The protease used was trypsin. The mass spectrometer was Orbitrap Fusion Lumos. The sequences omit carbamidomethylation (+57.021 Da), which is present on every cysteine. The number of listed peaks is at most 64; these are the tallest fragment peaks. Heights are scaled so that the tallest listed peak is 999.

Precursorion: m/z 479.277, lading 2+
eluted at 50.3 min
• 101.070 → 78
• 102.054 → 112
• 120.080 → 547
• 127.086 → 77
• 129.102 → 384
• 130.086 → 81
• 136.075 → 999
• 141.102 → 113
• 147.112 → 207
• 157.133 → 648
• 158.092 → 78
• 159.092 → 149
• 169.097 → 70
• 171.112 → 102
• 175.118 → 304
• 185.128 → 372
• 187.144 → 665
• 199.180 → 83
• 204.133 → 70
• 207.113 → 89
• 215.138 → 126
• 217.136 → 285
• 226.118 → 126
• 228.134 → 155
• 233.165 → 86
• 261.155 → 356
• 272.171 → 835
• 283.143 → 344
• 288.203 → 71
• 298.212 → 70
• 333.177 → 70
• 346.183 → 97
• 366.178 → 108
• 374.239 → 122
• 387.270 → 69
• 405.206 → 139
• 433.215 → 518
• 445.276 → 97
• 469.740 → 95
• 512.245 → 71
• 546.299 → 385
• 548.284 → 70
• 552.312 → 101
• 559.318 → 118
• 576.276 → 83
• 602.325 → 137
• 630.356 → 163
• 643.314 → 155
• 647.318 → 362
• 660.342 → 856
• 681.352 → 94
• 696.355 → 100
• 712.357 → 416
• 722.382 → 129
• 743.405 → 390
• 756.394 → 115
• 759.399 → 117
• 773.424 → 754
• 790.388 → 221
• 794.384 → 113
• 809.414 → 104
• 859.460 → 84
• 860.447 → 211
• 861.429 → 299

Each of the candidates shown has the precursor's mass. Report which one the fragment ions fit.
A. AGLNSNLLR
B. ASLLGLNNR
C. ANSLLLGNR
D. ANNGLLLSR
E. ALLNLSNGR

E (ALLNLSNGR). How many b and y ions match? 2 for A, 1 for B, 2 for C, 1 for D and 8 for E.

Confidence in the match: 0.99
Interpreted peaks:
660.342	y6
773.424	y7
157.133	a2
433.215	y4
546.299	y5
185.128	b2
175.118	y1
643.314	y6-NH3
756.394	y7-NH3
346.183	y3
158.092	y1-NH3
298.212	b3